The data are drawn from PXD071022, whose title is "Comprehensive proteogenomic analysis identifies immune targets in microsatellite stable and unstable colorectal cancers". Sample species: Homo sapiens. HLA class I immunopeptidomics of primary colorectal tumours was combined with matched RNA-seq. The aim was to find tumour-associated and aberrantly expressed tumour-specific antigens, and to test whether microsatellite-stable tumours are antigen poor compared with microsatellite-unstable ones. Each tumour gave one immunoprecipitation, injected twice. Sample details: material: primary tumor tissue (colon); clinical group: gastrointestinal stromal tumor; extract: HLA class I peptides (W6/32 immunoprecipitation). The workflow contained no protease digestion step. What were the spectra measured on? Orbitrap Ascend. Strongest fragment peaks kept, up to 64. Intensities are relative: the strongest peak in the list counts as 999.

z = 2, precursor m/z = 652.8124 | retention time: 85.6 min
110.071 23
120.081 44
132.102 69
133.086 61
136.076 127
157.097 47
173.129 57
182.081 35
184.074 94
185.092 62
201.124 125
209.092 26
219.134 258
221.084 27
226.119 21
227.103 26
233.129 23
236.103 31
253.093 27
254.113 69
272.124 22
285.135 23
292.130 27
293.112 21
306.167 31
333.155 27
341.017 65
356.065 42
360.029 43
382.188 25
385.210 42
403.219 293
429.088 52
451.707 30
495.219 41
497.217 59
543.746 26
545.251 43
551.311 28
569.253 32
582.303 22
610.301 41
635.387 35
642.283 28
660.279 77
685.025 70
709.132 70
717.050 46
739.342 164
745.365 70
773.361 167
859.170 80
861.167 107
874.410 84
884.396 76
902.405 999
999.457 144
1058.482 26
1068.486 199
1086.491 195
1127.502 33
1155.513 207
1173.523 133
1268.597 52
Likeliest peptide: YPFHDIEPSSL, probability 99%
Molecular formula: C61H85N13O19
Calculated mass: 1303.6085 Da
Share of listed intensity explained: 77%
Bond coverage: 7 of 10
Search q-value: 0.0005
Protein match: Tribbles homolog 2 (TRIB2, Q92519)
Protein positions: 252-262
Peak labels: 902.405 -> b7, 403.219 -> y4, 219.134 -> y2, 1155.513 -> b10-H2O, 1068.486 -> b9-H2O, 1086.491 -> b9, 773.361 -> b6, 739.342 -> int(PFHDIE), 999.457 -> b8, 1173.523 -> b10, 136.076 -> Imm-Y, 201.124 -> y2-H2O, 874.410 -> a7, 660.279 -> b5, 884.396 -> b7-H2O, 745.365 -> a6, 254.113 -> int(PSS-H2O), 132.102 -> y1, 185.092 -> int(PS), 497.217 -> int(PFHD), 157.097 -> int(PS-CO), 120.081 -> Imm-F, 545.251 -> b4, 385.210 -> y4-H2O, 495.219 -> int(HDIE), 610.301 -> int(PFHDI), 306.167 -> y3, 451.707 -> b7++, 253.093 -> int(HD), 543.746 -> b9++, 209.092 -> int(EP-H2O), 227.103 -> int(EP), 382.188 -> int(PFH), 110.071 -> Imm-H, 233.129 -> a2, 285.135 -> int(FH), 272.124 -> int(PSS)